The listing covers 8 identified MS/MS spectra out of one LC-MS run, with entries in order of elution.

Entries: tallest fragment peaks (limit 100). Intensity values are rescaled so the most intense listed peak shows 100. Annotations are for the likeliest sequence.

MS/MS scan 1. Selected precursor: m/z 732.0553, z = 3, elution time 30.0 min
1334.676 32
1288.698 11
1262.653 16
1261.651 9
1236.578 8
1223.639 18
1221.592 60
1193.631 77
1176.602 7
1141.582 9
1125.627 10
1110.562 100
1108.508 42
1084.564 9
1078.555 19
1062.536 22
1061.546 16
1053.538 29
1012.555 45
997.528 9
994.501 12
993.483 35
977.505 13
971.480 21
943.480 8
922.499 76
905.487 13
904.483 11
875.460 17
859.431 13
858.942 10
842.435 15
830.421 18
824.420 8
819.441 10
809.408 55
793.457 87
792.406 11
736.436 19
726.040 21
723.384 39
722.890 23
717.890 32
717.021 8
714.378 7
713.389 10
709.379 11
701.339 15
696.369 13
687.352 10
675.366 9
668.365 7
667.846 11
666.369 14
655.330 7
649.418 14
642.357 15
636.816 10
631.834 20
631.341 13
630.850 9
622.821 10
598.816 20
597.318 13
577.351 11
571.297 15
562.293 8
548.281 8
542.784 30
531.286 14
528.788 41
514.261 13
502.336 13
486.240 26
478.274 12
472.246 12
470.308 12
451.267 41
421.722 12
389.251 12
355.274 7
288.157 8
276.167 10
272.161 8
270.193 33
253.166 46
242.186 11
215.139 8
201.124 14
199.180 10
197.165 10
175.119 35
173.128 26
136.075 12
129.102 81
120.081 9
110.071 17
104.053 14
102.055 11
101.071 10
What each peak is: 175.119 (y1); 792.406 (y6); 905.487 (y7); 1334.676 (y12); 667.846 (y12 2+); 809.408 (y15 2+); 858.942 (y16 2+); 478.274 (b4); 577.351 (b5); 1176.602 (b12); 842.435 (b8-H2O); 421.722 (b8-H2O 2+); 636.816 (b13-NH3 2+); 726.040 (precursor-H2O 3+); 101.071 (imm Q); 102.055 (imm E); 104.053 (imm M); 110.071 (imm H)
What it could be:
* VIQHVPADMGGALLKETMQR, probability 90%

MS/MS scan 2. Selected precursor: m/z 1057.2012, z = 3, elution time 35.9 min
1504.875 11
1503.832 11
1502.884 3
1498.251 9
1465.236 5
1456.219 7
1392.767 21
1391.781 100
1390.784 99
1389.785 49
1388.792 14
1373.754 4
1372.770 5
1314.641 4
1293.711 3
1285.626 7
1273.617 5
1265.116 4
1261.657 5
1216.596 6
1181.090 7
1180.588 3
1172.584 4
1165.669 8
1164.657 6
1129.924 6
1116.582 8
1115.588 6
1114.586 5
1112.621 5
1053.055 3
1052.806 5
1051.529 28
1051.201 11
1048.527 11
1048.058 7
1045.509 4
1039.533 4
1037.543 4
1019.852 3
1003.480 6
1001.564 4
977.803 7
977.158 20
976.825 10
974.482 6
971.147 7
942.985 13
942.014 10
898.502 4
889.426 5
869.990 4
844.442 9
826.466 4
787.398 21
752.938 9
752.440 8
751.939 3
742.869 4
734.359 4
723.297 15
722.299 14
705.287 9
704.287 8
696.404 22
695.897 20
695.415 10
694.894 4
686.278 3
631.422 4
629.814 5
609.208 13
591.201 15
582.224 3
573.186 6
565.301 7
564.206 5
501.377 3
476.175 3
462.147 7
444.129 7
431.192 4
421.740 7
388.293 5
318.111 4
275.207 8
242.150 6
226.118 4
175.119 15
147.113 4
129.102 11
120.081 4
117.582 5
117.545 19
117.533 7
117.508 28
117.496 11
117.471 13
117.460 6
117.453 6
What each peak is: 175.119 (y1); 421.740 (y6 2+); 565.301 (y9 2+); 629.814 (y10 2+); 742.869 (y12 2+); 942.985 (y16 2+); 1180.588 (y20 2+); 1273.617 (y22 2+); 242.150 (b2); 1285.626 (b11); 1498.251 (b26 2+); 734.359 (y12-NH3 2+); 1265.116 (y22-NH3 2+); 1314.641 (y23-NH3 2+); 1456.219 (y25-NH3 2+); 1051.201 (precursor-H2O 3+); 1051.529 (precursor-NH3 3+); 120.081 (imm F); 1181.090 (y20 2+ isotope)
What it could be:
* LQPWVADGRFDSSLLPEESAELRNFHR, probability 90%

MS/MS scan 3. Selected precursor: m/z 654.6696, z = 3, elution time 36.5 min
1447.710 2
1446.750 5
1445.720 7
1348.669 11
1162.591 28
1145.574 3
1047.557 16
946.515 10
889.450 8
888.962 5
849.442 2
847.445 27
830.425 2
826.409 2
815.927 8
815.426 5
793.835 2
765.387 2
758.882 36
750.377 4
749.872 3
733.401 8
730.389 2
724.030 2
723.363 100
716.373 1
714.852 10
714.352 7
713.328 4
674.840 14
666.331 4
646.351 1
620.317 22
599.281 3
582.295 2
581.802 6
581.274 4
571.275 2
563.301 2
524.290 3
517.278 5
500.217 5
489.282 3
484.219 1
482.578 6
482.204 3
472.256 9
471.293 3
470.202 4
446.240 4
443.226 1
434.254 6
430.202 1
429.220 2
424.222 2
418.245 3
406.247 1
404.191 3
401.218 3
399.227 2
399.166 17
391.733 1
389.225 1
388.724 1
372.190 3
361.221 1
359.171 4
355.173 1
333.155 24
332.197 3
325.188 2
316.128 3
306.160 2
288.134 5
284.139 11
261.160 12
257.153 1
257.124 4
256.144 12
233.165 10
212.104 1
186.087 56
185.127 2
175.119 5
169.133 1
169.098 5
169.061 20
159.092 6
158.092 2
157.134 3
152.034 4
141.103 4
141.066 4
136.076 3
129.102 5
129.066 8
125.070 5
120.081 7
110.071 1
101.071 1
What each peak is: 175.119 (y1); 306.160 (y2); 434.254 (y3); 563.301 (y4); 620.317 (y5); 733.401 (y6); 847.445 (y7); 424.222 (y7 2+); 946.515 (y8); 1047.557 (y9); 524.290 (y9 2+); 1162.591 (y10); 581.802 (y10 2+); 1348.669 (y11); 674.840 (y11 2+); 1445.720 (y12); 723.363 (y12 2+); 758.882 (y13 2+); 815.426 (y14 2+); 888.962 (y15 2+); 186.087 (b2); 333.155 (b3); 446.240 (b4); 517.278 (b5); 716.373 (y6-NH3); 830.425 (y7-NH3); 1145.574 (y10-NH3); 666.331 (y11-NH3 2+); 714.352 (y12-H2O 2+); 714.852 (y12-NH3 2+); 749.872 (y13-H2O 2+); 750.377 (y13-NH3 2+); 169.061 (b2-NH3); 316.128 (b3-NH3); 429.220 (b4-NH3); 158.092 (a2); 418.245 (a4); 489.282 (a5); 141.103 (int(AP-CO)); 157.134 (int(LA-CO)); 169.098 (int(AP)); 185.127 (int(LA)); 233.165 (int(FL-CO)); 256.144 (int(PW-CO)); 261.160 (int(FL)); 284.139 (int(PW)); 332.197 (int(FLA)); 399.166 (int(PWD)); 470.202 (int(APWD)); 500.217 (int(PWDT)); 599.281 (int(PWDTV)); 713.328 (int(PWDTVN)); 101.071 (imm Q); 120.081 (imm F); 159.092 (imm W); 815.927 (y14 2+ isotope)
What it could be:
* GQFLAPWDTVNIGEKMR, probability 99%

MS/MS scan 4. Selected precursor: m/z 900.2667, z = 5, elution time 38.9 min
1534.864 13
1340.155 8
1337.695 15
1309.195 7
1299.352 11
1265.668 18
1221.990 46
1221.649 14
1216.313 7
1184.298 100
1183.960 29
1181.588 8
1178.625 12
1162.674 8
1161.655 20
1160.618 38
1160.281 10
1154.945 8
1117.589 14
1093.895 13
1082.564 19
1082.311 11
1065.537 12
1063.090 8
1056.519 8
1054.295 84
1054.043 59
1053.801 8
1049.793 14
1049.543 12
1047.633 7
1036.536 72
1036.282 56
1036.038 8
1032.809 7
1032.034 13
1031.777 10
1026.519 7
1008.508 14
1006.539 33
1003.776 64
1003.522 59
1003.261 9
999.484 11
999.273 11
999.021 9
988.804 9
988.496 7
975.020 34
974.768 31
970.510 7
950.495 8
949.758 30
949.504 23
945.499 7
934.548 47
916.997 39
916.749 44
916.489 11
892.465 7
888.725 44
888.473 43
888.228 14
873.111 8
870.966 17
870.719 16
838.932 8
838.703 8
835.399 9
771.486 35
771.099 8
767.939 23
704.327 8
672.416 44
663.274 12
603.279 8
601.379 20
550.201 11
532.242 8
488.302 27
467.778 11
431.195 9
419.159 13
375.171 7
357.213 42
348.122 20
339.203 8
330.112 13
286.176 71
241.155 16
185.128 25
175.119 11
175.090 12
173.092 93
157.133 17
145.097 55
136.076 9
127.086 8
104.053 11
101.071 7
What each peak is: 175.119 (y1); 488.302 (y4); 601.379 (y5); 672.416 (y6); 771.486 (y7); 934.548 (y8); 467.778 (y8 2+); 1047.633 (y9); 1534.864 (y13); 767.939 (y13 2+); 1006.539 (y17 2+); 1063.090 (y18 2+); 1117.589 (y29 3+); 1160.281 (y30 3+); 1183.960 (y31 3+); 1221.649 (y32 3+); 173.092 (b2); 286.176 (b3); 357.213 (b4); 603.279 (b6); 704.327 (b7); 988.496 (b27 3+); 949.504 (y16-NH3 2+); 339.203 (b4-H2O); 145.097 (a2); 330.112 (int(MDT-H2O)); 348.122 (int(MDT)); 419.159 (int(AMDT)); 431.195 (int(IAMD)); 101.071 (imm Q); 104.053 (imm M); 136.076 (imm Y); 1160.618 (y30 3+ isotope); 1184.298 (y31 3+ isotope); 1221.990 (y32 3+ isotope)
What it could be:
* TAIAMDTMIAQAEQNRLAEEGKLPDHQPLYNIYVAIGQKR, probability 99%

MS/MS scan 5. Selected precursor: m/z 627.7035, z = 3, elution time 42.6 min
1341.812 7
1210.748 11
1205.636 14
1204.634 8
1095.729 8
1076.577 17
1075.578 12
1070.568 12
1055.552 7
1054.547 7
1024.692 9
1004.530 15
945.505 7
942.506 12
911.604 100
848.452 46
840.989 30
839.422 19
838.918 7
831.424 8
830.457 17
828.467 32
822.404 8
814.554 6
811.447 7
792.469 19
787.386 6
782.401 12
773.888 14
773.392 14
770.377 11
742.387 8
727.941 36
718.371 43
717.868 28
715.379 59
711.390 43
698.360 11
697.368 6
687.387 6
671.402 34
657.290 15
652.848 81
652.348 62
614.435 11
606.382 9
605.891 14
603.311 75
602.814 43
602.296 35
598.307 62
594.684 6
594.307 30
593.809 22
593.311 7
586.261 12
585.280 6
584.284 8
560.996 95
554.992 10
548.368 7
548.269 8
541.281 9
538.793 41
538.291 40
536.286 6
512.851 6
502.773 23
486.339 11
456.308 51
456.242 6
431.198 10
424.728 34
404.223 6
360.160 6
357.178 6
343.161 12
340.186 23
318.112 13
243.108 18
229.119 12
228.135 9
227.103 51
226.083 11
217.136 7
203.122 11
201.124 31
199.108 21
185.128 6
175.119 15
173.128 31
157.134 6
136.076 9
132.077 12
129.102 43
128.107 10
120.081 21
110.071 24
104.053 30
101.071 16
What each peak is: 175.119 (y1); 486.339 (y4); 614.435 (y5); 814.554 (y7); 911.604 (y8); 456.308 (y8 2+); 1024.692 (y9); 512.851 (y9 2+); 1095.729 (y10); 548.368 (y10 2+); 1210.748 (y11); 605.891 (y11 2+); 1341.812 (y12); 671.402 (y12 2+); 727.941 (y13 2+); 792.469 (y14 2+); 840.989 (y15 2+); 560.996 (y15 3+); 594.684 (y16 3+); 201.124 (b2); 173.128 (a2); 318.112 (int(MDA)); 340.186 (int(PEI)); 360.160 (int(IMD)); 431.198 (int(IMDA)); 657.290 (int(PEIMDA)); 104.053 (imm M)
What it could be:
* VTPEIMDALPSLKLVVR, probability 99%

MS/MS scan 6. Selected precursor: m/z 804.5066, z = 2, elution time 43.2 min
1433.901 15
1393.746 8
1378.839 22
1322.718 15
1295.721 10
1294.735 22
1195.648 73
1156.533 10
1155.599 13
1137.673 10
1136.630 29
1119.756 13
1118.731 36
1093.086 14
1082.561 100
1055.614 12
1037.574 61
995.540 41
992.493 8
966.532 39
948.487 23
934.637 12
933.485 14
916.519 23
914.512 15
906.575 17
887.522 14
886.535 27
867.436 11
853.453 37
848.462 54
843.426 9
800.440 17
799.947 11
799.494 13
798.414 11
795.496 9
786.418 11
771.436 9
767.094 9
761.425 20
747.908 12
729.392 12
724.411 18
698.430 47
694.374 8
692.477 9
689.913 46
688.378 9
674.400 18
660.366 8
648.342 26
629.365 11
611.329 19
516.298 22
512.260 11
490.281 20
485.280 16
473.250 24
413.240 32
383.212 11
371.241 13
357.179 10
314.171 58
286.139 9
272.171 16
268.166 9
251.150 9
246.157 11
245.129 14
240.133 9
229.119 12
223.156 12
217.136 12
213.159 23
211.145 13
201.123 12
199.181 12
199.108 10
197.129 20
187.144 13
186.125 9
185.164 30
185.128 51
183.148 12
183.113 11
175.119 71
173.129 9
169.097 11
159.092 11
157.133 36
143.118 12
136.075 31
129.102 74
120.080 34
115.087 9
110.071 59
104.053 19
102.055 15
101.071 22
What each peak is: 175.119 (y1); 246.157 (y2); 490.281 (y4); 674.400 (y6); 916.519 (y8); 698.430 (y12 2+); 213.159 (b2); 692.477 (b6); 1118.731 (b10); 1433.901 (b13); 473.250 (y4-NH3); 786.418 (y7-NH3); 1055.614 (y9-NH3); 1378.839 (y12-NH3); 689.913 (y12-NH3 2+); 185.164 (a2); 795.496 (precursor-H2O 2+); 102.055 (imm E); 120.080 (imm F)
What it could be:
* VIPILRLEAIPFAR, probability 90%
Looks chimeric with: ALEVLSFSIYNPVR, 2+, precursor 804.44. Ions: 185.128 (b2); 314.171 (b3); 371.241 (y3); 413.240 (b4); 485.280 (y4); 848.462 (y7); 1082.561 (y9); 1195.648 (y10)

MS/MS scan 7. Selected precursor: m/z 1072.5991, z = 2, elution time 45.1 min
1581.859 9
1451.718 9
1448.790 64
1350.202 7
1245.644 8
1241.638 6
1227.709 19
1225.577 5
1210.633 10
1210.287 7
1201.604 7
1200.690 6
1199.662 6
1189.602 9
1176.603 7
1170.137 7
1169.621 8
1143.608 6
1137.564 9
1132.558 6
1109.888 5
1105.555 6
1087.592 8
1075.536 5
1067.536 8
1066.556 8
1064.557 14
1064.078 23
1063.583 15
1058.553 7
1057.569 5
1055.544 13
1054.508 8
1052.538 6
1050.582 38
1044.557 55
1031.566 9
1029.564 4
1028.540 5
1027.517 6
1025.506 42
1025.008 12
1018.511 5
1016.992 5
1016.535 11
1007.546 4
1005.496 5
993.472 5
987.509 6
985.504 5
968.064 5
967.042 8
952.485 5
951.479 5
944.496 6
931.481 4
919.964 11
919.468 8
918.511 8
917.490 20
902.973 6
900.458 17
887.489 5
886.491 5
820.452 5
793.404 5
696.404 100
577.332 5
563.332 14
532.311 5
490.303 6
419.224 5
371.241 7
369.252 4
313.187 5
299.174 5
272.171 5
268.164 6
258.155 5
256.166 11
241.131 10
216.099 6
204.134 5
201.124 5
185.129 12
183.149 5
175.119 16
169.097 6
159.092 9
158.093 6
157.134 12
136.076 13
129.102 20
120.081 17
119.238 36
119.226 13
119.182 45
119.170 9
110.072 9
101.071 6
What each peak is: 175.119 (y1); 563.332 (y5); 917.490 (y8); 1016.535 (y9); 1087.592 (y10); 1200.690 (y11); 1448.790 (y13); 887.489 (y16 2+); 258.155 (b2); 371.241 (b3); 696.404 (b6); 1227.709 (b11); 1581.859 (b14); 158.093 (y1-NH3); 900.458 (y8-NH3); 241.131 (b2-NH3); 1063.583 (precursor-H2O 2+); 1064.078 (precursor-NH3 2+); 268.164 (int(AVP)); 101.071 (imm Q); 120.081 (imm F)
What it could be:
* TRLPLDTFIAVPQEAFGLR, probability 99%

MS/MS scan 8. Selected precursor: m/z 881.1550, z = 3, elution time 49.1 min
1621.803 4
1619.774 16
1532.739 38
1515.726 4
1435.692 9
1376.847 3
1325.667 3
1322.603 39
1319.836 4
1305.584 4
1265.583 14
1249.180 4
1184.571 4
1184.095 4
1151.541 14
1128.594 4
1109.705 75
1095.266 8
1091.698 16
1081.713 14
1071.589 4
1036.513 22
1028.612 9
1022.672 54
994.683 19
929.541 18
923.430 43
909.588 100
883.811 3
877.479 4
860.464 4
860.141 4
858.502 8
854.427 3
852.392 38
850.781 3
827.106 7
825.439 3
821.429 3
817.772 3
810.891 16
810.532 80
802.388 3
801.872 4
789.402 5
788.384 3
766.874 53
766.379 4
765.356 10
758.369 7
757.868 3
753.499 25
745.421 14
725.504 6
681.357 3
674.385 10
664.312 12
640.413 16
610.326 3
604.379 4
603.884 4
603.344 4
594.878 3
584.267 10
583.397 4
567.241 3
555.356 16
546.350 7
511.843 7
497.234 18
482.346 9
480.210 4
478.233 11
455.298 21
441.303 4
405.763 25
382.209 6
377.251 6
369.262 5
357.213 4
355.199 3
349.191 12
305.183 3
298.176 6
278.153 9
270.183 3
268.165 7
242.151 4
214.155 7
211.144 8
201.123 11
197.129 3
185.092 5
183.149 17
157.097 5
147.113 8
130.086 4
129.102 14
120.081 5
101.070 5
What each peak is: 147.113 (y1); 278.153 (y2); 349.191 (y3); 478.233 (y4); 664.312 (y5); 765.356 (y6); 852.392 (y7); 923.430 (y8); 1036.513 (y9); 1151.541 (y10); 1265.583 (y11); 1322.603 (y12); 1435.692 (y13); 1532.739 (y14); 766.874 (y14 2+); 1619.774 (y15); 369.262 (b3); 482.346 (b4); 583.397 (b5); 640.413 (b6); 753.499 (b7); 377.251 (b7 2+); 405.763 (b8 2+); 909.588 (b9); 455.298 (b9 2+); 1022.672 (b10); 511.843 (b10 2+); 1109.705 (b11); 555.356 (b11 2+); 603.884 (b12 2+); 1319.836 (b13); 129.102 (y1-H2O); 130.086 (y1-NH3); 1305.584 (y12-NH3); 1515.726 (y14-NH3); 757.868 (y14-H2O 2+); 758.369 (y14-NH3 2+); 801.872 (y15-NH3 2+); 1091.698 (b11-H2O); 546.350 (b11-H2O 2+); 594.878 (b12-H2O 2+); 725.504 (a7); 994.683 (a10); 1081.713 (a11); 157.097 (int(GV)); 183.149 (int(PL-CO)); 185.092 (int(SP)); 201.123 (int(IS)); 211.144 (int(PL)); 268.165 (int(PLG)); 270.183 (int(IGV)); 298.176 (int(ISP)); 355.199 (int(SPLG)); 357.213 (int(GVIS)); 382.209 (int(PLGN)); 497.234 (int(PLGND))
What it could be:
* RIVITGIGVISPLGNDLASTWEAMK, probability 99%
Looks chimeric with: QLAELEQQKEREALKEQFGQLVALAAAQVTGK, 4+, precursor 881.98. Ions: 242.151 (b2); 305.183 (y3); 603.344 (y6); 674.385 (y7); 745.421 (y8); 858.502 (y9); 929.541 (y10); 1028.612 (y11)

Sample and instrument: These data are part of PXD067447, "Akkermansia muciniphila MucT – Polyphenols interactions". Sample organism: Akkermansia muciniphila ATCC BAA-835. The study examines how the gut bacterium Akkermansia muciniphila MucT adapts at the proteome level to dietary proanthocyanidins, with attention to iron acquisition and xenosiderophore uptake. Cultures were grown in basal medium with cranberry PACs, grape skin PACs, urolithin A or a vehicle control, in triplicate, and harvested after 12 and 21 hours. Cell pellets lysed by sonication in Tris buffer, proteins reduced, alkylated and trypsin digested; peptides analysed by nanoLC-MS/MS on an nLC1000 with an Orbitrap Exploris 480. Sample conditions: strain: MucT (ATCC BAA-835); material: cells; medium: basal medium; treatment: vehicle control; time: 12 h. Digestion enzyme: trypsin. Fragmentation by HCD; spectra measured on Orbitrap Exploris 480.